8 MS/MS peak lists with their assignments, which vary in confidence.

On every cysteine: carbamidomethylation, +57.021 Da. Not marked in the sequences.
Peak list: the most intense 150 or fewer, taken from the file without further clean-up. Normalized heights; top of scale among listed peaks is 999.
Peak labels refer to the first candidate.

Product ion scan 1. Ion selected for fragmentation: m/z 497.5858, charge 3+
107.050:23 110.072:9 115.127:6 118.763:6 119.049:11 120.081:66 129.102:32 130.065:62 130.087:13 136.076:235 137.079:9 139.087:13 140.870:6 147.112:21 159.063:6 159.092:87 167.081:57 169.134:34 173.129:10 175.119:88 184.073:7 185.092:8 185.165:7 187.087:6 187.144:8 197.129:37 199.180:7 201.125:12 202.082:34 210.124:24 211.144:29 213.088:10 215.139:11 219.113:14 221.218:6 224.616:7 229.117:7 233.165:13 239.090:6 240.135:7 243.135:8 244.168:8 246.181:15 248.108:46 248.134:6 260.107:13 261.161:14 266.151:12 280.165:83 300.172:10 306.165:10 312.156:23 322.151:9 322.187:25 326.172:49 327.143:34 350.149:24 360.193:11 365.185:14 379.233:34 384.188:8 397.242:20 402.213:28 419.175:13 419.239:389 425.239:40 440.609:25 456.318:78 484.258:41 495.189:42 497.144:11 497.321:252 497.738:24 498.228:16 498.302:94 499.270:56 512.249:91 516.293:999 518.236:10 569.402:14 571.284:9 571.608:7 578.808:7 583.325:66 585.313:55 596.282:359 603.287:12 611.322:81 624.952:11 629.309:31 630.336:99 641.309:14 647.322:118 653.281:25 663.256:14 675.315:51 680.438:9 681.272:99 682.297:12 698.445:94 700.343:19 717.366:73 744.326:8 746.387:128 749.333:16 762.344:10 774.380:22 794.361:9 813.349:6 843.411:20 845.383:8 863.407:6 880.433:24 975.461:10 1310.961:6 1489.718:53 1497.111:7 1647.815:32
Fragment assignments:
175.119 → y1 +R
322.187 → y2 +F
419.239 → y3 +P
210.124 → y3(2+)
516.293 → y4 +P
630.336 → y5 +N
717.366 → y6 +S
880.433 → y7 +Y
312.156 → b3 +[Formyl]-VPS
425.239 → b4 +I
611.322 → b5 +W
774.380 → b6 +Y
975.461 → b8 +SN
402.213 → y3-NH3
499.270 → y4-NH3
700.343 → y6-NH3
863.407 → y7-NH3
843.411 → b7-H2O
197.129 → a2
397.242 → a4
583.325 → a5
746.387 → a6
167.081 → internal-PS-H2O
173.129 → internal-SI-CO
184.073 → internal-SN-H2O
185.092 → internal-PS
201.125 → internal-SI
202.082 → internal-SN
300.172 → internal-IW
350.149 → internal-WY
484.258 → internal-PSIW
647.322 → internal-PSIWY
120.081 → Imm-F
136.076 → Imm-Y
159.092 → Imm-W
137.079 → Imm-Y 13C
Assignment: [Formyl]-VPSIWYSNPPFR
Estimated confidence: 0.50
Lower-ranked matches: VPS[Formyl]IWYSNPPFR (prob. 0.30)
The fragments leave the site open.
Neutral mass: 1489.736 Da

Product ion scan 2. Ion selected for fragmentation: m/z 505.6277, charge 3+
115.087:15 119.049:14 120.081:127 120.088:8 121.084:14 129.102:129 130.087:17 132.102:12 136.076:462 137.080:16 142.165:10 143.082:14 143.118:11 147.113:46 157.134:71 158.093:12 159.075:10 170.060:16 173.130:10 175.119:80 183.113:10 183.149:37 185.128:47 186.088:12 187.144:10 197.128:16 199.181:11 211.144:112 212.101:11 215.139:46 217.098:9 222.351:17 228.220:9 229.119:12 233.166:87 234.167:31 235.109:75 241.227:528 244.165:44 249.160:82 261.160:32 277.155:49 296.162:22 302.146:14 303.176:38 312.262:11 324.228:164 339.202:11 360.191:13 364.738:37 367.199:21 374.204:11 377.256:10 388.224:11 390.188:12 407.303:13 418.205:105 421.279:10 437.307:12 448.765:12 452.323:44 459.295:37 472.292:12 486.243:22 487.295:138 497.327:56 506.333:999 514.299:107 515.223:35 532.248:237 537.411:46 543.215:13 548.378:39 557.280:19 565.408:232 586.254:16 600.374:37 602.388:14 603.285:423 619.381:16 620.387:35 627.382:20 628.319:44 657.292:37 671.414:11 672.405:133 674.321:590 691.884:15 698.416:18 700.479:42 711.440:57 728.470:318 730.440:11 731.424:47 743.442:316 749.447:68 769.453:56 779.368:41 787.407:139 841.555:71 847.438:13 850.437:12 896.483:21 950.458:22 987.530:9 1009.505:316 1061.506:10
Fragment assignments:
175.119 → y1 +R
303.176 → y3 +GA
418.205 → y4 +S[Formyl]
532.248 → y5 +N
603.285 → y6 +A
302.146 → y6(2+)
674.321 → y7 +A
787.407 → y8 +L
452.323 → b4
565.408 → b5 +I
728.470 → b6 +Y
364.738 → b6(2+)
841.555 → b7 +L
421.279 → b7(2+)
158.093 → y1-NH3
515.223 → y5-NH3
586.254 → y6-NH3
657.292 → y7-NH3
548.378 → b5-NH3
711.440 → b6-NH3
537.411 → a5
700.479 → a6
115.087 → internal-AA-CO
143.082 → internal-AA
157.134 → internal-LA-CO
183.149 → internal-LP-CO
185.128 → internal-LA
186.088 → internal-AN
211.144 → internal-LP
249.160 → internal-IY-CO
277.155 → internal-IY
324.228 → internal-LPL
487.295 → internal-PLIY
600.374 → internal-PLIYL
671.414 → internal-PLIYLA
136.076 → Imm-Y
137.080 → Imm-Y 13C
Assignment: KLPLIYLAANS[Formyl]GAR
Estimated confidence: 0.90
Neutral mass: 1513.861 Da

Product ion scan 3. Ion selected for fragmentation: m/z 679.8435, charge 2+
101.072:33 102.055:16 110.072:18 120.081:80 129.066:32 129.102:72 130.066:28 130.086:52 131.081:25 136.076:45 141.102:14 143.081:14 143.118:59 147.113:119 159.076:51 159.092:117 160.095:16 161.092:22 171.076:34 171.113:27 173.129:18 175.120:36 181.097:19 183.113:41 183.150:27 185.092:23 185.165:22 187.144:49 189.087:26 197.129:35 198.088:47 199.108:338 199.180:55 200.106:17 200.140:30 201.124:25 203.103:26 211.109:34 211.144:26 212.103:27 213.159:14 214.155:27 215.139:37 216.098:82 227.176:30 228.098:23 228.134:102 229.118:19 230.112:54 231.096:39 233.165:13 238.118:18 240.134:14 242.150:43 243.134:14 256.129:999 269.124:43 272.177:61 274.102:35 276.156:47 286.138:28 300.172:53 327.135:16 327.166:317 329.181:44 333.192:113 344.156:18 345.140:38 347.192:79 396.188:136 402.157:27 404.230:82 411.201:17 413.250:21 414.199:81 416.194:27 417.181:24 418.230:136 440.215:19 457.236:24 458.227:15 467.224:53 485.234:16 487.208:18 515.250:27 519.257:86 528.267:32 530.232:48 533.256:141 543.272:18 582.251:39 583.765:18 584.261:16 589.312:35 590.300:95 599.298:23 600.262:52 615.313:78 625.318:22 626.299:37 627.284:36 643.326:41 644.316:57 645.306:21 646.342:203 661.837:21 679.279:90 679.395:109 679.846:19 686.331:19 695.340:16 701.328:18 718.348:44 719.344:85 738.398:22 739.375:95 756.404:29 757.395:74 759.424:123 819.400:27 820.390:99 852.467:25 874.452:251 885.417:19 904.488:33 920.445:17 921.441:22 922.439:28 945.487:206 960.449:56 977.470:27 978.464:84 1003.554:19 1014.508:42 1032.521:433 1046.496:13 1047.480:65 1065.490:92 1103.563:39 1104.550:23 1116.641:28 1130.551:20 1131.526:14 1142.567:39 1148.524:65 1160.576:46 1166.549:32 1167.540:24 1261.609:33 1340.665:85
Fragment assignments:
147.113 → y1 +K
276.156 → y2 +E
347.192 → y3 +A
418.230 → y4 +A
533.256 → y5 +D
646.342 → y6 +L
759.424 → y7 +I
874.452 → y8 +D
945.487 → y9 +A
1032.521 → y10 +S
1103.563 → y11 +A
1160.576 → y12 +G
199.108 → b2 +[Formyl]-VA
256.129 → b3 +G
327.166 → b4 +A
414.199 → b5 +S
485.234 → b6 +A
600.262 → b7 +D
129.102 → y1-H2O
130.086 → y1-NH3
329.181 → y3-H2O
515.250 → y5-H2O
1014.508 → y10-H2O
543.272 → y11-H2O(2+)
1142.567 → y12-H2O
181.097 → b2-H2O
238.118 → b3-H2O
396.188 → b5-H2O
467.224 → b6-H2O
582.251 → b7-H2O
695.340 → b8-H2O
171.113 → a2
228.134 → a3
679.846 → precursor(2+)
101.072 → internal-AG-CO
129.066 → internal-AG
131.081 → internal-AS-CO
143.081 → internal-AA
159.076 → internal-AS
198.088 → internal-GAS-H2O
199.180 → internal-IL-CO
201.124 → internal-DI-CO
212.103 → internal-ASA-H2O
216.098 → internal-GAS
227.176 → internal-IL
229.118 → internal-DI
230.112 → internal-ASA
274.102 → internal-SAD
345.140 → internal-ASAD
102.055 → Imm-E
Assignment: [Formyl]-VAGASADILDAAEK
Estimated confidence: 0.90
Neutral mass: 1357.672 Da

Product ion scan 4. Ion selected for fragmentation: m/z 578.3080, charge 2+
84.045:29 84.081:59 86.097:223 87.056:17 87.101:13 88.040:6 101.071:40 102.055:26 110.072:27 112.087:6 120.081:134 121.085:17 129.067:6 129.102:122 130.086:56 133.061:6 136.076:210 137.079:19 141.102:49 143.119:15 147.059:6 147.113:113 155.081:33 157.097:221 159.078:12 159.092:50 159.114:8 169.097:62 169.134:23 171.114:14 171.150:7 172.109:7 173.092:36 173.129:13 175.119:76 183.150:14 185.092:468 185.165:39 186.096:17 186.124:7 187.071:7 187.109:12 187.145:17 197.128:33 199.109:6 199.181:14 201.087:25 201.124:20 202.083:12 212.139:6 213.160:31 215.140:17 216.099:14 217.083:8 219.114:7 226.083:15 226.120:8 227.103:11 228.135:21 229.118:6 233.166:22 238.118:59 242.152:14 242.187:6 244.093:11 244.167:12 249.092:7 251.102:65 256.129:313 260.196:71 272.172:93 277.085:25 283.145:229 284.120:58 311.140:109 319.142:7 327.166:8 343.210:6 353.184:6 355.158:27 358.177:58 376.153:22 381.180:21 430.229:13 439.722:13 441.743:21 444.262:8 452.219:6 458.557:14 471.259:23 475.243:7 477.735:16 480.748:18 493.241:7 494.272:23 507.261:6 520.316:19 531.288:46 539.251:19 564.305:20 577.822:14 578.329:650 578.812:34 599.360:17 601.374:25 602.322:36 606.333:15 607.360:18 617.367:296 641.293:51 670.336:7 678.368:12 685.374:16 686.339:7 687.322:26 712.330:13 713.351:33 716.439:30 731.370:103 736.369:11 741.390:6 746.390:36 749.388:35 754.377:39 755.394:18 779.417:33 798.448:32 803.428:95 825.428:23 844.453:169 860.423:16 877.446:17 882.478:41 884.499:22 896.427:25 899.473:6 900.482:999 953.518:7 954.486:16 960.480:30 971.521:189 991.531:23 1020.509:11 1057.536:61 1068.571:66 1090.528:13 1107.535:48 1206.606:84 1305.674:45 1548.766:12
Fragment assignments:
147.113 → y1 +K
260.196 → y2 +I
520.316 → y4 +P[Oxidation]F
617.367 → y5 +P
803.428 → y7 +GE
900.482 → y8 +P
971.521 → y9 +A
1068.571 → y10 +P
185.092 → b2 +SP
256.129 → b3 +A
353.184 → b4 +P
539.251 → b6 +GE
129.102 → y1-H2O
130.086 → y1-NH3
242.187 → y2-H2O
882.478 → y8-H2O
441.743 → y8-H2O(2+)
953.518 → y9-H2O
954.486 → y9-NH3
238.118 → b3-H2O
157.097 → a2
228.135 → a3
141.102 → internal-PA-CO
155.081 → internal-PG
159.078 → internal-GE-CO
169.097 → internal-PA
187.071 → internal-GE
199.109 → internal-EP-CO
226.120 → internal-APG
227.103 → internal-EP
355.158 → internal-APGE
358.177 → internal-PP[Oxidation]F
471.259 → internal-PP[Oxidation]FI
641.293 → internal-PGEPP[Oxidation]F
84.045 → Imm-E-H2O
84.081 → Imm-K-NH3
86.097 → Imm-L/I
102.055 → Imm-E
120.081 → Imm-F
87.101 → Imm-L/I 13C
121.085 → Imm-F 13C
186.096 → b2 13C
Assignment: SPAPGEPP[Oxidation]FIK
Estimated confidence: 0.70
Lower-ranked matches: SPAPGEP[Oxidation]PFIK (prob. 0.05)
The fragments leave the site open.
Neutral mass: 1154.601 Da

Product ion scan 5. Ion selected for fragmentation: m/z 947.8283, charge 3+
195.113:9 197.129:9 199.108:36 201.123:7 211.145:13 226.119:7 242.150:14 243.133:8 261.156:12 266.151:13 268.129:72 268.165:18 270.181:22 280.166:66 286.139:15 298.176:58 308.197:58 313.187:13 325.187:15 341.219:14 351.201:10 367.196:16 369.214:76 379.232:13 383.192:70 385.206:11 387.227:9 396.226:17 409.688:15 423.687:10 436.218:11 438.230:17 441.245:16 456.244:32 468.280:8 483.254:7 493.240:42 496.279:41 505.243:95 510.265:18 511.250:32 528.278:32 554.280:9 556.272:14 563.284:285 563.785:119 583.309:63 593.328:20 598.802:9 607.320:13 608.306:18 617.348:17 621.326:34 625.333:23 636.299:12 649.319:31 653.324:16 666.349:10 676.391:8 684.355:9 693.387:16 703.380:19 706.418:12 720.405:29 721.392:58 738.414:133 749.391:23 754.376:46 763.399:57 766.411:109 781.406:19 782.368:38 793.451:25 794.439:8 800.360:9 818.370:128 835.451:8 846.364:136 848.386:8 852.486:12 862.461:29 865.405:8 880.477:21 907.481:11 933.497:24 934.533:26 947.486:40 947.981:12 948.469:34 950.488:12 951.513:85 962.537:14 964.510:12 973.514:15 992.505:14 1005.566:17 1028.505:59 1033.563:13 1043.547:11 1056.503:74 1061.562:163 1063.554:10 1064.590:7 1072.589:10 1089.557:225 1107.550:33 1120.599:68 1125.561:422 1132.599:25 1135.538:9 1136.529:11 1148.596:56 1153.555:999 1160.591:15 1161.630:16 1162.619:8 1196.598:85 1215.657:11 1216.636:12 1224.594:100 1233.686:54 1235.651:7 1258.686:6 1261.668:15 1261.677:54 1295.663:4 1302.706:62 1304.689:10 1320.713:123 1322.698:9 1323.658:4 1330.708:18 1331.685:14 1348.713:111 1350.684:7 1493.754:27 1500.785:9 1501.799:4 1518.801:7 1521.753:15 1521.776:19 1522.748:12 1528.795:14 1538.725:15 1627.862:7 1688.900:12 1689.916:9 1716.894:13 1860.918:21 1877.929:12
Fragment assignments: no assignments
Assignment: unknown
Neutral mass: 2840.463 Da

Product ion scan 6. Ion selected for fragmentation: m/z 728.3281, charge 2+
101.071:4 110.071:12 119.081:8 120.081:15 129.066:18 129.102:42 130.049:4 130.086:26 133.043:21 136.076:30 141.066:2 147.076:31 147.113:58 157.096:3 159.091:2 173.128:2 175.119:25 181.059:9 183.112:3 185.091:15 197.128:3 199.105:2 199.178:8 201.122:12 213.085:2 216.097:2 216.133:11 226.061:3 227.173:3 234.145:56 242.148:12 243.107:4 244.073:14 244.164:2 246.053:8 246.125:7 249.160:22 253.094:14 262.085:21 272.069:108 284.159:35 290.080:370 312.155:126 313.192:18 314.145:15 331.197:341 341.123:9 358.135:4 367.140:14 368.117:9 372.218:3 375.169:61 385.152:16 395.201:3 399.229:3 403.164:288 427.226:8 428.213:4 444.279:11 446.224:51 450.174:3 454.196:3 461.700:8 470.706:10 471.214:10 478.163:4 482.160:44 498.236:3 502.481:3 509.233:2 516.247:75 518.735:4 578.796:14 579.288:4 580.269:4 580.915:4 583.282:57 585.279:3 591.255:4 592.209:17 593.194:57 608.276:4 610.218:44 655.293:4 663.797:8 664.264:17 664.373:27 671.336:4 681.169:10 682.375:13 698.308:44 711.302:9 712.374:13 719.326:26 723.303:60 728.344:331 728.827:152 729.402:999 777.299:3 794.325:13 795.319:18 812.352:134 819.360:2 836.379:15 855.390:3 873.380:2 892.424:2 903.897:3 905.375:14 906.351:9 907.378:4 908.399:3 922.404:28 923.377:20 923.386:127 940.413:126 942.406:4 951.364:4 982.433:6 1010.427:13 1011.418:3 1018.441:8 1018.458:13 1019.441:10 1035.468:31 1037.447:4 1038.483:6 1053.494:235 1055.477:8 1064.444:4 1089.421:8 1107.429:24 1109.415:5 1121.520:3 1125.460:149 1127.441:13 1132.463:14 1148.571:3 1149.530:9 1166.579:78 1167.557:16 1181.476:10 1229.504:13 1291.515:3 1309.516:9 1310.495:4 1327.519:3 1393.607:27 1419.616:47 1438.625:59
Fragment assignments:
147.113 → y1 +K
234.145 → y2 +S
331.197 → y3 +P
446.224 → y4 +D
583.282 → y5 +H
698.308 → y6 +D
812.352 → y7 +N
940.413 → y8 +Q
470.706 → y8(2+)
1053.494 → y9 +L
1166.579 → y10 +L
130.049 → b1 +[Formyl]-T
290.080 → b2 +C
403.164 → b3 +L
516.247 → b4 +L
873.380 → b7 +QND
1010.427 → b8 +H
1125.460 → b9 +D
129.102 → y1-H2O
130.086 → y1-NH3
216.133 → y2-H2O
428.213 → y4-H2O
795.319 → y7-NH3
922.404 → y8-H2O
923.386 → y8-NH3
461.700 → y8-H2O(2+)
518.735 → y9-NH3(2+)
1148.571 → y10-H2O
655.293 → y11-NH3(2+)
272.069 → b2-H2O
385.152 → b3-H2O
498.236 → b4-H2O
262.085 → a2
375.169 → a3
982.433 → a8
719.326 → precursor-H2O(2+)
157.096 → internal-PS-CO
185.091 → internal-PS
199.178 → internal-LL-CO
213.085 → internal-DP
227.173 → internal-LL
242.148 → internal-LQ
243.107 → internal-QN
253.094 → internal-DH
358.135 → internal-QND
368.117 → internal-DHD
482.160 → internal-NDHD
101.071 → Imm-Q
110.071 → Imm-H
133.043 → Imm-C(cam)
Assignment: [Formyl]-TCLLQNDHDPSK
Estimated confidence: 0.85
Neutral mass: 1454.642 Da

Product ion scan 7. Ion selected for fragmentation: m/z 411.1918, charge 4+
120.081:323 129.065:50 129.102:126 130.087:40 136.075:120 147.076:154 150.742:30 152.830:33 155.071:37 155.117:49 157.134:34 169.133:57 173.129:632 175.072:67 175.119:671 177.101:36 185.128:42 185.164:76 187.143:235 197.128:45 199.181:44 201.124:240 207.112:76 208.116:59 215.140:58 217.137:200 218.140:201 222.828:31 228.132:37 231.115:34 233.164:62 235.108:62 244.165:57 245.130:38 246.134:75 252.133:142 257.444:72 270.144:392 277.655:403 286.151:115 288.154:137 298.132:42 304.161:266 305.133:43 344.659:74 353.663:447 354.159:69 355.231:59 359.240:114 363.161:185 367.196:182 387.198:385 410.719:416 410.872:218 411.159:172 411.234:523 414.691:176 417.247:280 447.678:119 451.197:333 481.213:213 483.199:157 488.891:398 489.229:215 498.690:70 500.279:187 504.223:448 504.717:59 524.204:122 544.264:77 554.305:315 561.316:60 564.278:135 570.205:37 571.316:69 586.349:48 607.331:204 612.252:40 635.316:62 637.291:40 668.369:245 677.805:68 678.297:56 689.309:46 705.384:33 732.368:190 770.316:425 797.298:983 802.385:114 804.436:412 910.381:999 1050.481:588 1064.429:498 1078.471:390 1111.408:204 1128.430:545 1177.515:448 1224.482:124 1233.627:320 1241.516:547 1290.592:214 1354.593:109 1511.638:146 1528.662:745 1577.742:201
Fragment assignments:
175.119 → y1 +R
304.161 → y2 +E
451.197 → y3 +M[Oxidation]
564.278 → y4 +I
635.316 → y5 +A
732.368 → y6 +P
1128.430 → y9 +NE[Cation:Ca]D
1241.516 → y10 +L
1354.593 → y11 +L
677.805 → y11(2+)
1528.662 → y13 +SS
201.124 → b2 +LS
288.154 → b3 +S
910.381 → b8
1078.471 → b10 +PA
286.151 → y2-H2O
387.198 → y3-CH4SO
500.279 → y4-CH4SO
571.316 → y5-CH4SO
668.369 → y6-CH4SO
498.690 → y8-H2O(2+)
1064.429 → y9-CH4SO
1111.408 → y9-NH3
1177.515 → y10-CH4SO
1224.482 → y10-NH3
612.252 → y10-H2O(2+)
1290.592 → y11-CH4SO
1511.638 → y13-NH3
270.144 → b3-H2O
173.129 → a2
1050.481 → a10
Assignment: LSSLLNEDPAIM[Oxidation]ER and a calcium ion in place of two protons (+37.947 Da), position not fixed by the fragments
Estimated confidence: 0.90
Neutral mass: 1640.738 Da

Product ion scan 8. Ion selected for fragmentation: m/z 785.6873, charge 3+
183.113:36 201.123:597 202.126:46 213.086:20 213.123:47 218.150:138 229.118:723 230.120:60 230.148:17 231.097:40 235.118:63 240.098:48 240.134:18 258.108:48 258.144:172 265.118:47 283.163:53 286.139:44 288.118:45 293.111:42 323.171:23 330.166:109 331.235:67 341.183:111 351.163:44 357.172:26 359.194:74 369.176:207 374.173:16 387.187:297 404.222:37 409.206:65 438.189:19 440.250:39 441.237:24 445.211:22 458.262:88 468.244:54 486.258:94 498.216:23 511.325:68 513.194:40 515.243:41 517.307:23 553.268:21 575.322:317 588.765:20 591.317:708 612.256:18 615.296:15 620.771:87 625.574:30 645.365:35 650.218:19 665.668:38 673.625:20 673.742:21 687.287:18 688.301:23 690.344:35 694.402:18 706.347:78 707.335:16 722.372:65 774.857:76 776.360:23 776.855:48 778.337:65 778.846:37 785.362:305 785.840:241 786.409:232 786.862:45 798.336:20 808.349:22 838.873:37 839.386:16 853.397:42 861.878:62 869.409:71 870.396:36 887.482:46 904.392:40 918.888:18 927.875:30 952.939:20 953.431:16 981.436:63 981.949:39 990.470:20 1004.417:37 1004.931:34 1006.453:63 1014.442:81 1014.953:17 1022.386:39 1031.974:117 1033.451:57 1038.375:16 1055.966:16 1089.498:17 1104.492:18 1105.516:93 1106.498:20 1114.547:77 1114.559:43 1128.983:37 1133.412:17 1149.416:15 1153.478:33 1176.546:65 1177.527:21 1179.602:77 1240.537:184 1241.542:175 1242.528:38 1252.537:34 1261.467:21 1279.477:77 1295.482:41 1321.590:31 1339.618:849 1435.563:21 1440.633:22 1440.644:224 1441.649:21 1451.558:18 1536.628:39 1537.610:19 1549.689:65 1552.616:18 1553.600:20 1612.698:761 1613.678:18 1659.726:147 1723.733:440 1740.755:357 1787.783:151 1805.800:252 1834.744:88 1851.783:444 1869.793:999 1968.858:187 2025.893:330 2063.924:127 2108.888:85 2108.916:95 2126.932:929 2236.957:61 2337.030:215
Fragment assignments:
218.150 → y2 +AK
331.235 → y3 +I
591.317 → y5 +PM[Dioxidation]
706.347 → y6 +D
869.409 → y7 +Y
1006.453 → y8 +H
1240.537 → y10 +SM[Oxidation]
620.771 → y10(2+)
1339.618 → y11 +V
1440.644 → y12 +T
778.337 → y13(2+) +D
1612.698 → y14 +G
1740.755 → y15 +Q
1869.793 → y16 +E
1968.858 → y17 +V
2025.893 → y18 +G
2126.932 → y19 +T
229.118 → b2 +VE
330.166 → b3 +T
387.187 → b4 +G
486.258 → b5 +V
615.296 → b6 +E
1089.498 → y9-CH4SO
612.256 → y10-NH3(2+)
1321.590 → y11-H2O
798.336 → y14-NH3(2+)
1723.733 → y15-NH3
861.878 → y15-H2O(2+)
1805.800 → y16-CH4SO
1851.783 → y16-H2O
1004.931 → y18-NH3(2+)
2108.916 → y19-H2O
369.176 → b4-H2O
468.244 → b5-H2O
201.123 → a2
359.194 → a4
458.262 → a5
213.086 → internal-DP
231.097 → internal-ET
240.098 → internal-EQ-H2O
240.134 → internal-TGV-H2O
258.108 → internal-EQ
258.144 → internal-TGV
286.139 → internal-GVE
288.118 → internal-ETG
374.173 → internal-PM[Dioxidation]I
445.211 → internal-PM[Dioxidation]IA
202.126 → a2 13C
230.120 → b2 13C
778.846 → y13(2+) 13C
1241.542 → y10 13C
1441.649 → y12 13C
Assignment: VETGVEQGDTVSM[Oxidation]HYDPM[Dioxidation]IAK
Estimated confidence: 0.85
Neutral mass: 2354.040 Da

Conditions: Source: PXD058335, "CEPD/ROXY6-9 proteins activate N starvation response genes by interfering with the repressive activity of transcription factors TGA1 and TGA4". The specimen is from Arabidopsis thaliana. Proximity labeling (TurboID) was used to identify proteins near the glutaredoxin-like protein ROXY9/CEPD in Arabidopsis roots, to understand how CEPDs activate nitrogen starvation response genes through TGA1/TGA4 transcription factors. Roots from UBQ10:HA2-TurboID-ROXY9 lines (cepd quadruple mutant background) and a UBQ10:HA2-TurboID control line, grown under full-nutrition or full-to-low nitrogen transfer regimes, were biotin-labeled in 4 independent experiments. Roots labeled with 150 µM biotin for 1 h; streptavidin bead enrichment of biotinylated proteins, SDS-PAGE in-gel trypsin digest, C18 StageTip cleanup; nanoLC-MS/MS on Q Exactive HF, DDA top10 HCD. The protein sample was treated with trypsin for digestion. What were the spectra measured on? Q Exactive HF. Fragment m/z values are singly charged equivalents where a charge could be assigned, and as recorded otherwise.